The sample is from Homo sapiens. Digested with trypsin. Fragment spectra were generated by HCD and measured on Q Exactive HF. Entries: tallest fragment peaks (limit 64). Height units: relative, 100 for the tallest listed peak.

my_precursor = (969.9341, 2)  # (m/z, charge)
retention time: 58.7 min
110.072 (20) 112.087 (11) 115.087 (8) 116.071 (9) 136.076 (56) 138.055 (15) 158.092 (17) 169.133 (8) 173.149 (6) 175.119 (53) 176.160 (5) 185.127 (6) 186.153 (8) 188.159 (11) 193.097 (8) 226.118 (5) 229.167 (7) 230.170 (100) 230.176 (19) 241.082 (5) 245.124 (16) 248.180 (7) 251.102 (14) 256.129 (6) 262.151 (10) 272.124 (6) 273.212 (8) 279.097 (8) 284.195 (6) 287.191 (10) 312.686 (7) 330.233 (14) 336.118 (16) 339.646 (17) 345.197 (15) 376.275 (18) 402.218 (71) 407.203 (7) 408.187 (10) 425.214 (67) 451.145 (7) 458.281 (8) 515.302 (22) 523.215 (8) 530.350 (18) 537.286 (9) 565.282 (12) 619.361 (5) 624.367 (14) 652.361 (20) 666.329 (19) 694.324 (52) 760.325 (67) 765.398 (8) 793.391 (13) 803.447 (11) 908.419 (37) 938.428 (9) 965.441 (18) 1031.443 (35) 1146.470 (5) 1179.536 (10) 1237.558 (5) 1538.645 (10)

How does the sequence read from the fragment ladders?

For the precursor at m/z 969.9341 in charge state 2+, the neutral mass is 1937.854 Da.

Starting from water plus a proton (19.018), the y series reads from the C-terminus:
y1 175.119: +156.101 = R
y2 262.151: +87.032 = S
y3 425.214: +163.063 = Y
y(n) 760.325: +335.111 = an open gap
y(n) 1031.443: +271.118 = perhaps D + R (order unknown)
y(n) 1146.470: +115.027 = a mass that would fit D
Subtract the last y ion from the whole peptide (MH+): 792.39 = an open gap

b ions: N-terminus first, starting mass one proton (1.007):
b1 287.191: +286.184 = G with the terminal +229.16
b2 402.218: +115.027 = D
b3 565.282: +163.064 = Y
b4 694.324: +129.042 = E
b5 793.391: +99.067 = V
b6 908.419: +115.028 = a mass that would fit D
b7 965.441: +57.022 = G
b9 1179.536: +214.095 = perhaps D + V (order unknown)

Together the steps give (tmt)-GDYEV[gap 115.028]G[gap 214.095][gap 335.111]YSR, with each open stretch written as its mass.

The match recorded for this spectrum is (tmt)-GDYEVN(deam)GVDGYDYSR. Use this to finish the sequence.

115.028 Da is N(deam), whose residues add up to 115.027.
214.095 Da is VD, whose residues add up to 214.095.
335.111 Da is GYD, whose residues add up to 335.112.
Calculated mass 1937.848 Da; observed 1937.854 Da.

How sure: secure, 99%
Fragment annotation: cleaved tag = 230.170, b2+ = 402.218, y6+ = 760.325, y3+ = 425.214, imm(Y) = 136.076, y1+ = 175.119, b4+ = 694.324, b6+ = 908.419, y9+ = 1031.443, a4+ = 666.329, b7+ = 965.441, y1-NH3+ = 158.092, DGY internal = 336.118, y2-NH3+ = 245.124, YS internal = 251.102, b5+ = 793.391, b3+ = 565.282, imm(R-NH3) = 112.087, b1+ = 287.191, b9+ = 1179.536, y2+ = 262.151, y3-NH3+ = 408.187, a3+ = 537.286, y4-NH3+ = 523.215, a5+ = 765.398, DY internal = 279.097, y3-H2O+ = 407.203, DGYD internal = 451.145, VN(deam)G internal = 272.124, y10+ = 1146.470